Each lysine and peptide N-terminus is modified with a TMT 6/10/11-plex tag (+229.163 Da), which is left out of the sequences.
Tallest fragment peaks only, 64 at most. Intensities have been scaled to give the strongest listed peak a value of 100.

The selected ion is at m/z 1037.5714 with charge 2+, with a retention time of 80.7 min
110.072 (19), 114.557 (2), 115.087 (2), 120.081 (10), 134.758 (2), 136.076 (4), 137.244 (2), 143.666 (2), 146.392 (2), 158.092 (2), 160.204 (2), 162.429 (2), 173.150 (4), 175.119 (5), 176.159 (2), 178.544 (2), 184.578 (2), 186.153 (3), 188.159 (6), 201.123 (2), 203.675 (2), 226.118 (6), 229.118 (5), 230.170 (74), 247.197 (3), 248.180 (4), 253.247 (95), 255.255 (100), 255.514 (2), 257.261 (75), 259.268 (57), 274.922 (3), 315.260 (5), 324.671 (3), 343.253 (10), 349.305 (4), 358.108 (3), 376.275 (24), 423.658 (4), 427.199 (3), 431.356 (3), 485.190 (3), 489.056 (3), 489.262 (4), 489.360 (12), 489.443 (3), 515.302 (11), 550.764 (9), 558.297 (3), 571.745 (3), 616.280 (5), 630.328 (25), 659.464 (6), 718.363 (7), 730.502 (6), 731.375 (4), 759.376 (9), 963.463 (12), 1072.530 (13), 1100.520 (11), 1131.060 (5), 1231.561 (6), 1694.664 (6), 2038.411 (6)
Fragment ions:
mz,ion
376.275,y(1) +K
489.360,y(2) +L
659.464,y(4) +GI
730.502,y(5) +A
343.253,b(1) +L
515.302,b(3) +GD
630.328,b(4) +D
759.376,b(5) +E
963.463,b(7) +FG
1100.520,b(8) +H
550.764,b(8)^2
1231.561,b(9) +M
616.280,b(9)^2
315.260,a(1)
731.375,a(5)
1072.530,a(8)
110.072,imm. H
120.081,imm. F
230.170,whole tag
Call: LGDDEFGHMLAGILK
Reliability: high, 99%
Mods: only the fixed ones | Calculated mass: 2073.1334 Da | Mass error: -2.5 ppm | Intensity explained: 37% | Bonds covered: 11 of 14 | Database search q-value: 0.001 | Source protein: fructokinase (KIW84_057973, A0A9D4X4P7)

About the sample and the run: Material from Lathyrus oleraceus subsp. oleraceus was analysed. Sample conditions: material: seed protein isolate. Peptides were generated by digestion with trypsin. The measurements were made on Q Exactive.